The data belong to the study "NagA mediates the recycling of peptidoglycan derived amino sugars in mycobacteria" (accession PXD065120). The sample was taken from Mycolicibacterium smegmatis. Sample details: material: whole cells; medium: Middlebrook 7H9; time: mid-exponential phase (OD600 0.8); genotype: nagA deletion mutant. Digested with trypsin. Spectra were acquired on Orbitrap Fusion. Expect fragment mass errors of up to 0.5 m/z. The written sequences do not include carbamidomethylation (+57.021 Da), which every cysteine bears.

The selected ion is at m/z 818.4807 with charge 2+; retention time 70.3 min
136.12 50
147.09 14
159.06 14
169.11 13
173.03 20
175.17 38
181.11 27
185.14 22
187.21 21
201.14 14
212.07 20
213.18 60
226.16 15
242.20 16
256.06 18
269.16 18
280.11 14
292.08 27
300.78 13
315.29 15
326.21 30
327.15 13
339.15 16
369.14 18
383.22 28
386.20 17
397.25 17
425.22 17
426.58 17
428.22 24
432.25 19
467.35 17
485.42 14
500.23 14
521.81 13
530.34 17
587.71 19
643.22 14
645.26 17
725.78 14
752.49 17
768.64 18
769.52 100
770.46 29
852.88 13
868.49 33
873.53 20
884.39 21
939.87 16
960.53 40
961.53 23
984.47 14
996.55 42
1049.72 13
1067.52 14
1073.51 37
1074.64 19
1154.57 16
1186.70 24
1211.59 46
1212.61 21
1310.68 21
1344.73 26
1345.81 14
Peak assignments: 175.17 = y1 | 769.52 = y8 | 868.49 = y9 | 996.55 = y11 | 1067.52 = y12 | 1154.57 = y13 | 1211.59 = y14 | 1310.68 = y15 | 213.18 = b2 | 326.21 = b3 | 425.22 = b4 | 185.14 = a2 | 397.25 = a4 | 770.46 = y8 isotope | 1212.61 = y14 isotope
ID: VLIVGSAGAVPGALAGQR - 99%
Mods: none; Elemental formula: C72H126N22O21; Calculated monoisotopic mass: 1634.9468 Da; Intensity explained: 35%; Bond coverage: 9 of 17; Protein: Metallo-beta-lactamase superfamily protein (MSMEG_6071, A0R555); Position in protein: 197-214